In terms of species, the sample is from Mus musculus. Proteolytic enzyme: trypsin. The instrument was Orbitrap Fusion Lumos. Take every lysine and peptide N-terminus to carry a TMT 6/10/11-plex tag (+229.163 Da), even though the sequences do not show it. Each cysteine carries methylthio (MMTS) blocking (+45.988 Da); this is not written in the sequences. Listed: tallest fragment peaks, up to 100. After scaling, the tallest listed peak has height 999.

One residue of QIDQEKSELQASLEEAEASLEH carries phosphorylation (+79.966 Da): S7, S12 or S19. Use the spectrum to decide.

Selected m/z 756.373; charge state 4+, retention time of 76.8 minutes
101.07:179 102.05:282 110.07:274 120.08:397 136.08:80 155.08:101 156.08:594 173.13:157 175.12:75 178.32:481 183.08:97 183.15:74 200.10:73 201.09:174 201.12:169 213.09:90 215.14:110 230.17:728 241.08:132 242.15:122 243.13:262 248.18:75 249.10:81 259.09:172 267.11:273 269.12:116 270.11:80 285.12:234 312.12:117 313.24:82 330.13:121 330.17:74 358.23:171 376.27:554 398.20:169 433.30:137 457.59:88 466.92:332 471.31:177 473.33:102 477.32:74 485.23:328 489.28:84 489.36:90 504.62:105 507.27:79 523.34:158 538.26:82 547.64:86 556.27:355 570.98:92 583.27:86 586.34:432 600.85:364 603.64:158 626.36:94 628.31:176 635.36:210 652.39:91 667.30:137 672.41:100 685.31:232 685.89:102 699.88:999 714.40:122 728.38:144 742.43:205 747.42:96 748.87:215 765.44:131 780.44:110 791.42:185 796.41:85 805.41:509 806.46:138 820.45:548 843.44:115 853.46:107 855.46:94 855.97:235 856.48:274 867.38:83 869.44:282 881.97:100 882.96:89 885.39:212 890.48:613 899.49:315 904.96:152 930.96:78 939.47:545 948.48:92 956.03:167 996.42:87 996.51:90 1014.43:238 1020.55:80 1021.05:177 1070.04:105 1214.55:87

Ion(s) b(8)++ at 748.87, b(9)++ at 805.41 and b(10)++ at 869.44: match for S7, no match for S12. Compatible with y(4) at 485.23, y(5) at 556.27 and b(9)++ at 805.41: S7. Not compatible: S19. The site of modification is S7; the peptide is QIDQEKS(ph)ELQASLEEAEASLEH.

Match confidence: 0.99
Annotation: 156.08 [y(1)], 285.12 [y(2)], 398.20 [y(3)], 485.23 [y(4)], 556.27 [y(5)], 685.31 [y(6)], 885.39 [y(8)], 1014.43 [y(9)], 1214.55 [y(11)], 358.23 [b(1)], 471.31 [b(2)], 586.34 [b(3)], 714.40 [b(4)], 843.44 [b(5)], 600.85 [b(6)++], 748.87 [b(8)++], 805.41 [b(9)++], 869.44 [b(10)++], 904.96 [b(11)++], 948.48 [b(12)++], 267.11 [y(2)-H2O], 538.26 [y(5)-H2O], 667.30 [y(6)-H2O], 867.38 [y(8)-H2O], 996.42 [y(9)-H2O], 635.36 [b(7)-H3PO4++], 699.88 [b(8)-H3PO4++], 796.41 [b(9)-H2O++], 820.45 [b(10)-H3PO4++], 855.97 [b(11)-H3PO4++], 899.49 [b(12)-H3PO4++], 939.47 [b(12)-H2O++], 956.03 [b(13)-H3PO4++], 996.51 [b(13)-NH3++], 1020.55 [b(14)-H3PO4++], 173.13 [int SL-CO], 183.08 [int EA-H2O], 200.10 [int QA], 201.09 [int EA], 201.12 [int SL], 215.14 [int EL-CO], 241.08 [int EE-H2O], 242.15 [int LQ], 243.13 [int EL], 259.09 [int EE], 312.12 [int EEA-H2O], 330.13 [int EEA], 330.17 [int SLE], 101.07 [immonium Q], 102.05 [immonium E], 110.07 [immonium H], 230.17 [cleaved tag], 856.48 [b(11)-H3PO4++ M+1], 1021.05 [b(14)-H3PO4++ M+1]